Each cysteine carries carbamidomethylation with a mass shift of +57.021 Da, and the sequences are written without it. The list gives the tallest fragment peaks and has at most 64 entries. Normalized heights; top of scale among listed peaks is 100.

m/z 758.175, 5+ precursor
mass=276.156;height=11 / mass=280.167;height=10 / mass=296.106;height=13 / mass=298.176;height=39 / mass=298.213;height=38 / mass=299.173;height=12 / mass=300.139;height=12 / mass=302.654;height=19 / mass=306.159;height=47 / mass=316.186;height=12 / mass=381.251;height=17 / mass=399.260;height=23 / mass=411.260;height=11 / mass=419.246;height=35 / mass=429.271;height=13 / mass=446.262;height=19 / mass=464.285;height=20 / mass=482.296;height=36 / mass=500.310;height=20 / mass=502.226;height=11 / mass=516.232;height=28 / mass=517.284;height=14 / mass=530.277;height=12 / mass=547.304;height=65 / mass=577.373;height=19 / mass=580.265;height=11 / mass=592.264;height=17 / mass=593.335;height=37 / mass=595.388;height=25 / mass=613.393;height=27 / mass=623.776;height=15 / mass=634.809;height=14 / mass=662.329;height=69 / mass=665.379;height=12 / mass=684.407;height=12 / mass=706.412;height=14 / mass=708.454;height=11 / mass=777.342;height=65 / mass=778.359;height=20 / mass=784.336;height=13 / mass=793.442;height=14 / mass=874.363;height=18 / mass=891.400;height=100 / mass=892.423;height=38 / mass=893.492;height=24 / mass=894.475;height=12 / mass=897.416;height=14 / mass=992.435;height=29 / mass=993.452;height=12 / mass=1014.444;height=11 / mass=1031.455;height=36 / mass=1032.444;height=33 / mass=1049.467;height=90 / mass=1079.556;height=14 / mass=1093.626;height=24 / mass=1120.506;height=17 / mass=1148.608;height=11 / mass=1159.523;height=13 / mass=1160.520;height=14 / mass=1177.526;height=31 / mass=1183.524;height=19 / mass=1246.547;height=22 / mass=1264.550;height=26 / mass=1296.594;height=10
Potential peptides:
  ALLTTLLANTNTPMAFAEHLNDGLSGAGTNDDQLMR	high
Monoisotopic mass: 3785.8353 Da; Matched intensity: 63%; Taxon: Echinococcus multilocularis; Neutral mass: 3785.839 Da; Order not fixed by the main ion series: A1-L3, L7-L24, N30-D31, M35-R36
Annotation:
306.159,y2+
419.246,y3+
547.304,y4+
662.329,y5+
891.400,y7+
992.435,y8+
1049.467,y9+
1120.506,y10+
1177.526,y11+
1264.550,y12+
298.213,b3+
399.260,b4+
500.310,b5+
613.393,b6+
530.277,y4-NH3+
874.363,y7-NH3+
1031.455,y9-H2O+
1032.444,y9-NH3+
516.232,y9-H2O++
1159.523,y11-H2O+
580.265,y11-H2O++
1246.547,y12-H2O+
623.776,y12-H2O++
381.251,b4-H2O+
482.296,b5-H2O+
595.388,b6-H2O+
298.176,int. LTT-H2O
299.173,int. LAN
300.139,int. PMA
316.186,int. LTT
429.271,int. LLTT
1160.520,y11-H2O+ isotope

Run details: Sample from Echinococcus multilocularis. The sample: material: metacestode vesicle tissue; method: nanoLC C18, Q Exactive, data-dependent label-free. The proteins had been digested by trypsin. Fragmented by HCD.